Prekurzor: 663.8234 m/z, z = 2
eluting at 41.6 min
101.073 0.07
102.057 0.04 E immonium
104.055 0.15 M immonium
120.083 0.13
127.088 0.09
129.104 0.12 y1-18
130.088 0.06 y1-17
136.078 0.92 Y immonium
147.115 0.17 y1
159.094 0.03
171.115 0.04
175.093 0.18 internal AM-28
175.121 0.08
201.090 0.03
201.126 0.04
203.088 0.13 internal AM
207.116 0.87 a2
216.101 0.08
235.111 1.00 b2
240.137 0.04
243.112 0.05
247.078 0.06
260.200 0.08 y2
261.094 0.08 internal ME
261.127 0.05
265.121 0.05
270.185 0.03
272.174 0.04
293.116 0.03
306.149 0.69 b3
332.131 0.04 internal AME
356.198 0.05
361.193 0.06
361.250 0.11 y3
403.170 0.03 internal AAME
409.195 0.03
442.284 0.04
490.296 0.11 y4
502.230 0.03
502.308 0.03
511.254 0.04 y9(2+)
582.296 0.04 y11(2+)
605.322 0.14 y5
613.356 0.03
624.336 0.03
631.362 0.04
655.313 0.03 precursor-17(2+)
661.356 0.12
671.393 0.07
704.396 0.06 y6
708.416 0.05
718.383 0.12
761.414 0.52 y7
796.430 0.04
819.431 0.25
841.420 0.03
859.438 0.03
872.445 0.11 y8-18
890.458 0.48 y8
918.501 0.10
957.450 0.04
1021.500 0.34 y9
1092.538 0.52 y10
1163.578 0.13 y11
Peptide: YAAMEGVDETIK, probability 0.99
Precursor mass error: +11.2 ppm; Matched intensity: 77%; Bonds covered: 11 of 11; Measured neutral mass: 1325.632 Da

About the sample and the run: Experimental condition: material: bacterial cells; medium: meat simulation medium; time: exponential growth phase. The digestion used trypsin. The spectra come from Q Exactive HF-X, and fragmentation was by HCD.